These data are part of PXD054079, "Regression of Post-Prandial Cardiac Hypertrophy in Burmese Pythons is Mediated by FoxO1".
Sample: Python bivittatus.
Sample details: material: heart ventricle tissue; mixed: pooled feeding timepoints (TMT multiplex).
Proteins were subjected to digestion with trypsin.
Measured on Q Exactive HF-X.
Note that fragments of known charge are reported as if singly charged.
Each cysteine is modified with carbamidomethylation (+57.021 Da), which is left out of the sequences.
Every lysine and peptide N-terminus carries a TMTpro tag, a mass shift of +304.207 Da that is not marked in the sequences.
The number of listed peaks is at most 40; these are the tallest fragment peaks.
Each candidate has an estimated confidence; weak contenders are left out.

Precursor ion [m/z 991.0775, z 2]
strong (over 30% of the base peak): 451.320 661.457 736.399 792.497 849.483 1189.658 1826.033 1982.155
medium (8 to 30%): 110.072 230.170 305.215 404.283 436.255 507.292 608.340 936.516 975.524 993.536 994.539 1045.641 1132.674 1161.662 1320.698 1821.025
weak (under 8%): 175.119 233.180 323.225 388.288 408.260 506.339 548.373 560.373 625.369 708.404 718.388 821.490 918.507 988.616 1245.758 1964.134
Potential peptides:
- MATQLSGPVMPIK | 99%
Mods: only the fixed ones; Chemical formula: C76[13C]14H155N17[15N]4O23S2; Intensity explained: 70%; Protein: 60S ribosomal protein L13 (RPL13, A0A9F2R1H1); Observed mass: 1980.140 Da
Fragment ions: 305.215 (cleaved tag), 408.260 (a1), 436.255 (b1), 451.320 (y1), 507.292 (b2), 608.340 (b3), 661.457 (y3), 708.404 (a4), 718.388 (b4-H2O), 736.399 (b4), 792.497 (y4), 821.490 (a5), 849.483 (b5), 918.507 (b6-H2O), 936.516 (b6), 975.524 (b7-H2O), 988.616 (y6), 993.536 (b7), 1045.641 (y7), 1132.674 (y8), 1161.662 (a9), 1189.658 (b9), 1245.758 (y9), 1320.698 (b10)